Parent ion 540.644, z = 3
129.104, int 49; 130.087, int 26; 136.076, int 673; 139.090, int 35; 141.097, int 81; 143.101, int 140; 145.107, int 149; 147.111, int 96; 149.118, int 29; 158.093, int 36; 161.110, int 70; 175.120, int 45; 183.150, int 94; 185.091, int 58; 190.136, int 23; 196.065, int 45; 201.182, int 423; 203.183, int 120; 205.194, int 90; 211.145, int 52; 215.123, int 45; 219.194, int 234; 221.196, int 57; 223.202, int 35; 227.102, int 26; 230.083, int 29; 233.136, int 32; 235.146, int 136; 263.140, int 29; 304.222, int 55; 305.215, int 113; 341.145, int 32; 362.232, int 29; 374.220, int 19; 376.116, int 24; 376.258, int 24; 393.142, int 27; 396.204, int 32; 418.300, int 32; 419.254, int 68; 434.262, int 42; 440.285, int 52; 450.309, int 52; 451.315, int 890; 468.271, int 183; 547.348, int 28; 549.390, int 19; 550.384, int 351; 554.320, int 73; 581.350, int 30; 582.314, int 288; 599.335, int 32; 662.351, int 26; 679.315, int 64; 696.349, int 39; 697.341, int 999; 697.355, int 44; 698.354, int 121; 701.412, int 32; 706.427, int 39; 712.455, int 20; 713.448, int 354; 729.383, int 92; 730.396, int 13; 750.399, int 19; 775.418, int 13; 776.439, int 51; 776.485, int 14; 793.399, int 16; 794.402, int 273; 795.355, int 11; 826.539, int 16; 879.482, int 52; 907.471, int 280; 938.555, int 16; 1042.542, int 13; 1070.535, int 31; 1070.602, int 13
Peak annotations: 136.076 (imm. Y); 211.145 (int(PI)); 440.285 (a1); 451.315 (y1); 468.271 (b1); 550.384 (y2); 554.320 (a2); 582.314 (b2); 697.341 (b3); 713.448 (y3); 794.402 (b4); 826.539 (y4); 879.482 (a5); 907.471 (b5); 1042.542 (a6); 1070.535 (b6)
Match: (itraq8)-YNDPIYVK(itraq8), probability 99%
Matched intensity: 56%; Precursor neutral mass: 1618.910 Da; Residues whose order the peaks leave open: none

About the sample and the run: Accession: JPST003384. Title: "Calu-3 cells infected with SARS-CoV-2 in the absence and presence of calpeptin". Origin (species): Homo sapiens. Sample conditions: strain: Calu-3; material: cells. For digestion, trypsin was used. Measured on TripleTOF 5600.